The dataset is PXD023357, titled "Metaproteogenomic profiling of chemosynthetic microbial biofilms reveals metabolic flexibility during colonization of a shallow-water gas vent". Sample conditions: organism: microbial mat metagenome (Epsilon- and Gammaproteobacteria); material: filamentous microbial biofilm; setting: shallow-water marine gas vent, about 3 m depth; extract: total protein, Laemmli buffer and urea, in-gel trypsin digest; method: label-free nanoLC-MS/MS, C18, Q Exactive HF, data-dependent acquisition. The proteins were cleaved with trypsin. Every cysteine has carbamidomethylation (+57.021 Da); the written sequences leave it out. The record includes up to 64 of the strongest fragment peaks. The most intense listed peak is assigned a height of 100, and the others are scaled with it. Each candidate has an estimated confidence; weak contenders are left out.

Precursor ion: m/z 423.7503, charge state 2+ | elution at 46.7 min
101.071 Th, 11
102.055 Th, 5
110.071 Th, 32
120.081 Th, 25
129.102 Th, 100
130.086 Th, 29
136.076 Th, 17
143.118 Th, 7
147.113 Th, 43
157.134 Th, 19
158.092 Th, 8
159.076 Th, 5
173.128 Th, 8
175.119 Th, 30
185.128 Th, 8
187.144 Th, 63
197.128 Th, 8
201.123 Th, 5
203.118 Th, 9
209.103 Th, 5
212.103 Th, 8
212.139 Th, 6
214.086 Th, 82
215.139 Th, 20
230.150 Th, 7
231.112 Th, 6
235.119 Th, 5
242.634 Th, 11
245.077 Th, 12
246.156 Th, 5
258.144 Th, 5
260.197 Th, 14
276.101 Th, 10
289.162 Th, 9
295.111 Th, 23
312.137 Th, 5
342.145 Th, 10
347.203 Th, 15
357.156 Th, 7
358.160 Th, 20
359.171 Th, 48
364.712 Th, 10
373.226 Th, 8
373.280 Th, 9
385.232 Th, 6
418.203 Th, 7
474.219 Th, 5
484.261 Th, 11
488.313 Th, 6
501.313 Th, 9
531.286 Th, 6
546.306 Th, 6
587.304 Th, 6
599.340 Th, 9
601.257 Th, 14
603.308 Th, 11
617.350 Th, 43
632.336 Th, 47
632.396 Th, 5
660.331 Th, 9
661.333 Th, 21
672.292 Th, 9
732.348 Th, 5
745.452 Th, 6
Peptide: TKEDILK
Est. probability: 0.30
Competing matches: TKEDIIK, probability 0.30; TKEDLIK, probability 0.30
Leucine and isoleucine cannot be told apart here.
Measured neutral mass: 845.486 Da
Peaks accounted for for the leading candidate: {"147.113": "y1", "260.197": "y2", "373.280": "y3", "488.313": "y4", "617.350": "y5", "745.452": "y6", "373.226": "y6²⁺", "230.150": "b2", "474.219": "b4", "587.304": "b5", "129.102": "y1-H2O", "130.086": "y1-NH3", "599.340": "y5-H2O", "364.712": "y6-NH3²⁺", "212.139": "b2-H2O", "102.055": "Imm-E"}